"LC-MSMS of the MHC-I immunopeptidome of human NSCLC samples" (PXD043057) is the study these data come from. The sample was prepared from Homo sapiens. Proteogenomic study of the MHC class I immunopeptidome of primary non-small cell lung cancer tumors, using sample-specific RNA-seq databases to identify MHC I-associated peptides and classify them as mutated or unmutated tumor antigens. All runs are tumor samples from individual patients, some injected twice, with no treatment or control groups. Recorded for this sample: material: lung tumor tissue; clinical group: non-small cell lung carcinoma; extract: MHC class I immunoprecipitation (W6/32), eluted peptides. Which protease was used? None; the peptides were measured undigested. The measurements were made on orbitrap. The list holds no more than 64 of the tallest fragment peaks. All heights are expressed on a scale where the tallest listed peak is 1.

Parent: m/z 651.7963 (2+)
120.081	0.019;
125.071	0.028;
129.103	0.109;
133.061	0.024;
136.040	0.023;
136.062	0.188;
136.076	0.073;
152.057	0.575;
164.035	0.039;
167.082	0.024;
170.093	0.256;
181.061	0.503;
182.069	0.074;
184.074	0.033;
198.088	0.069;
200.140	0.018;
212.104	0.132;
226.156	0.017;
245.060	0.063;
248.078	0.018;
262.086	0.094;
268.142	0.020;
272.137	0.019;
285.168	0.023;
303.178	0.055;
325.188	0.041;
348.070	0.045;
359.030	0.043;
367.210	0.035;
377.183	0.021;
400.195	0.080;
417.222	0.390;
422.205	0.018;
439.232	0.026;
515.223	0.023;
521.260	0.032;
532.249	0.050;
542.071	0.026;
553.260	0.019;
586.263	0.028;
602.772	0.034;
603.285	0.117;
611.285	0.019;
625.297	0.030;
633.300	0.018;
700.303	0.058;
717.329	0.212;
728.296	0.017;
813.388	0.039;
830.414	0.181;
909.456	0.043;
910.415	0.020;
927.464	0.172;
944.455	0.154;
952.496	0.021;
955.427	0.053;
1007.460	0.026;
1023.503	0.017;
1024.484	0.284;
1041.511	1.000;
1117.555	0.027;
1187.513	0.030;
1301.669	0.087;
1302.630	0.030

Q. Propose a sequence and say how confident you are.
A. NM(+15.99)PNLNADQRN
Chance of being right: 0.99

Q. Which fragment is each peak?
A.
* 133.061 = y1+
* 198.088 = b2-CH4SO+
* 212.104 = internal PN
* 245.060 = b2-NH3+
* 262.086 = b2+
* 272.137 = y2-NH3+
* 285.168 = internal QR
* 325.188 = internal PNL
* 400.195 = y3-NH3+
* 417.222 = y3+
* 439.232 = internal PNLN
* 515.223 = y4-NH3+
* 521.260 = y9++
* 532.249 = y4+
* 586.263 = b5+
* 603.285 = y5+
* 625.297 = internal PNLNAD
* 717.329 = y6+
* 813.388 = y7-NH3+
* 830.414 = y7+
* 944.455 = y8+
* 1023.503 = y9-H2O+
* 1024.484 = y9-NH3+
* 1041.511 = y9+

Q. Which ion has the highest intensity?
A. mz=1041.511; ion=y9+; description=the last 9 residues (PNLNADQRN), charge 1+